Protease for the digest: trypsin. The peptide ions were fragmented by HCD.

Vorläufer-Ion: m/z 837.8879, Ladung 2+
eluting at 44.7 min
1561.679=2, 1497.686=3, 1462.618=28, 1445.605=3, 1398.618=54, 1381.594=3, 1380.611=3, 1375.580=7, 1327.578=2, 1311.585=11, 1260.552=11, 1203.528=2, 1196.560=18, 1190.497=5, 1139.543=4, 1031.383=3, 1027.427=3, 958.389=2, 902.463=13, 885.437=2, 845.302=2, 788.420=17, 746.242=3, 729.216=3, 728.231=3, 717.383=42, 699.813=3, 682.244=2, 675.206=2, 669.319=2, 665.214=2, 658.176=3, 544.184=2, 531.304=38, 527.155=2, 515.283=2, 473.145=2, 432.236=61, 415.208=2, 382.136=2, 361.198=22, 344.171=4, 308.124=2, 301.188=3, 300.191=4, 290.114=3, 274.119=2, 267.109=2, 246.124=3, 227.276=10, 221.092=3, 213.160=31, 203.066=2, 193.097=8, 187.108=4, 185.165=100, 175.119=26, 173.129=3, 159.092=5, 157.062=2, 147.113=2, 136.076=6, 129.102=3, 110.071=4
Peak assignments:
175.119 y1
361.198 y2
432.236 y3
531.304 y4
717.383 y5
788.420 y6
902.463 y7
1203.528 y10
1260.552 y11
1375.580 y12
1462.618 y13
1561.679 y14
213.160 b2
300.191 b3
958.389 b10
344.171 y2-NH3
415.208 y3-NH3
885.437 y7-NH3
1139.543 y10-CH4SO
1196.560 y11-CH4SO
1311.585 y12-CH4SO
1398.618 y13-CH4SO
1497.686 y14-CH4SO
185.165 a2
187.108 internal VS
203.066 internal SD
159.092 W immonium
ID: IVSDGN[Ammonia-loss]GM[Oxidation]NAWVAWR
Probability correct: 70%
Competing matches: none close
Measured neutral mass: 1673.761 Da